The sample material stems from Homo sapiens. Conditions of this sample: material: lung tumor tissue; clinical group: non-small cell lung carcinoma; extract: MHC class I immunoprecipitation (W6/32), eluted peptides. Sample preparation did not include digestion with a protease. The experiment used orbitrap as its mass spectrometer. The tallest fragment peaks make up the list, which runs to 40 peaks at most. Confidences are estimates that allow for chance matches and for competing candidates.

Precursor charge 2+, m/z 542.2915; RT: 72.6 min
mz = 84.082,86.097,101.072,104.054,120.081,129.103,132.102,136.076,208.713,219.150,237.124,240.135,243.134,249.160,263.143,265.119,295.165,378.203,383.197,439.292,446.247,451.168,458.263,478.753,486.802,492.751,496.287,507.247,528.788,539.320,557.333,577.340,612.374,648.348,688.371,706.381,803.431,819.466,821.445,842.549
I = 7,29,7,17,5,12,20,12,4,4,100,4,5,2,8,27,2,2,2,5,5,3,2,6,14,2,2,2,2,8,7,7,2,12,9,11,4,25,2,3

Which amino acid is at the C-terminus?
Leucine or isoleucine (L/I).

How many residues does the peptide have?
Its length is 9 residues.

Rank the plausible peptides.
TYLEKSVML (99%)

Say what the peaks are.
mz,ion
84.082,immonium K-NH3
86.097,immonium L/I
104.054,immonium M
132.102,y1+
136.076,immonium Y
237.124,a2+
243.134,int(LE)
263.143,y2+
265.119,b2+
378.203,b3+
446.247,int(KSVM)
458.263,int(LEKS)
507.247,b4+
577.340,y5+
688.371,y6-H2O+
706.381,y6+
803.431,b7-H2O+
819.466,y7+
821.445,b7+

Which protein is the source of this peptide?
Teneurin-1 (TENM1, Q9UKZ4), residues 1885 to 1893.